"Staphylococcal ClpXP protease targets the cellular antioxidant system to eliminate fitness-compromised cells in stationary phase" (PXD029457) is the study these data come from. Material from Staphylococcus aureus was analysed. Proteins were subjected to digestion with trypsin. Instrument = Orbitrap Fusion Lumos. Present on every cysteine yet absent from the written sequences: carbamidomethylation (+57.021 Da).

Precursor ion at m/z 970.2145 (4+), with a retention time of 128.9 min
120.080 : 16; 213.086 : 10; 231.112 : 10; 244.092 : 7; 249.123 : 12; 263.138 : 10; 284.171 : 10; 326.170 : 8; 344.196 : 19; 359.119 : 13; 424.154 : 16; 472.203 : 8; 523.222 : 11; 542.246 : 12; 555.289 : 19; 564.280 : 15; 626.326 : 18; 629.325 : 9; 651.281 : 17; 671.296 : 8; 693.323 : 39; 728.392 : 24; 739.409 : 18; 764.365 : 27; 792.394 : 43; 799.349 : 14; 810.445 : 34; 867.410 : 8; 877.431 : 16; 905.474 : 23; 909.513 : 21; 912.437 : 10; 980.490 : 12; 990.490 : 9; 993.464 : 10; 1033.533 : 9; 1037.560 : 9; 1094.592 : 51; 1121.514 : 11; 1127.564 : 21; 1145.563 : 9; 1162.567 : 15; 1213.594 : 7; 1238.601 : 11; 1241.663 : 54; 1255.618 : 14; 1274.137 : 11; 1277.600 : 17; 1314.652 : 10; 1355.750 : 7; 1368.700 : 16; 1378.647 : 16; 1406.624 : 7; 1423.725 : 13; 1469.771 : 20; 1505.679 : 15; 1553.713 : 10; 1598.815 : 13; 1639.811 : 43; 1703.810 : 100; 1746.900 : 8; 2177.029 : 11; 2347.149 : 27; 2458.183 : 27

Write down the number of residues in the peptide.
Peptide length = 33 residues.

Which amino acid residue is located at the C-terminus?
Arginine (R)

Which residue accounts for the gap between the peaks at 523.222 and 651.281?
The gap is 128.059, which matches glutamine (Q), residue mass 128.059.

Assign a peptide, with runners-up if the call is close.
FEM[Oxidation]VQILDENGNVVNEDLVPDLTDEQLVELM[Oxidation]ER
How sure: 0.99
Alternatives: nothing close

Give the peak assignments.
120.080 [imm(F)], 249.123 [a2], 326.170 [int(PDL)], 359.119 [int(DEN)], 424.154 [b3], 472.203 [int(LDEN)], 523.222 [b4], 542.246 [int(PDLTD)], 564.280 [y4], 629.325 [y5-64], 651.281 [b5], 693.323 [y5], 728.392 [y6-64], 764.365 [b6], 792.394 [y6], 905.474 [y7], 1033.533 [y8], 1121.514 [b9], 1162.567 [y9], 1277.600 [y10], 1314.652 [y11-64], 1378.647 [y11], 1406.624 [b12], 1505.679 [b13], 1639.811 [y14-64], 1703.810 [y14]

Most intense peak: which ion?
m/z 1703.810 = y14; the last 14 residues (PDLTDEQLVELMER), charge 1+.

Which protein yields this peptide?
Pyruvate dehydrogenase E1 component subunit alpha (pdhA, P60089), residues 22 to 54.

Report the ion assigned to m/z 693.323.
m/z 693.323 is y5: the last 5 residues (ELMER), charge 1+.

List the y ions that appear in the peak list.
y4, y5, y6, y7, y8, y9, y10, y11 and y14.